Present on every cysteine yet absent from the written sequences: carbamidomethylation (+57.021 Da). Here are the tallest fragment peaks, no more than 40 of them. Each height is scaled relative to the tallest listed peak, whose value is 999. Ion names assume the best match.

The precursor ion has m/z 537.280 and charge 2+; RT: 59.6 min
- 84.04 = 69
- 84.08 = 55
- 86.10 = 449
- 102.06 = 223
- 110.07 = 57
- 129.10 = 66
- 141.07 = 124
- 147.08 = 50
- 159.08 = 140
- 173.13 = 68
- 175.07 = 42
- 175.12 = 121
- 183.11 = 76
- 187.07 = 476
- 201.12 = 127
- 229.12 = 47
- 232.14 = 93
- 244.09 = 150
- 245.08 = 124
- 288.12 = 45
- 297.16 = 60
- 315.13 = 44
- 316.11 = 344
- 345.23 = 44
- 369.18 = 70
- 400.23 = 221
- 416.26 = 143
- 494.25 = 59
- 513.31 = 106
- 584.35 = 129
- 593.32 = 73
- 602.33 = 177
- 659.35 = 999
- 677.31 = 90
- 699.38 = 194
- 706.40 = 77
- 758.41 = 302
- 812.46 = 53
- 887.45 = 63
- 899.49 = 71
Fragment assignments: 86.10 immonium L/I | 147.08 a2 | 175.07 b2 | 175.12 y1 | 244.09 b3-H2O | 400.23 y4 | 513.31 y5 | 584.35 y6 | 699.38 y7 | 812.46 y8 | 899.49 y9
Ranked matches:
  SSSLDALGPAR: 0.90
Elemental formula: C44H76N14O17
Backbone bonds with an ion: 7 of 10
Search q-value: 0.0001
Protein's organism: Mus musculus
Observed mass: 1072.545 Da
Order not fixed by the main ion series: G8-A10

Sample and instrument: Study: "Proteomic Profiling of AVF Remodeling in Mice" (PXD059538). This one is from Mus musculus. Sample conditions: material: inferior vena cava tissue; time: postoperative day 7. Protease used: trypsin. Instrument: Q Exactive HF.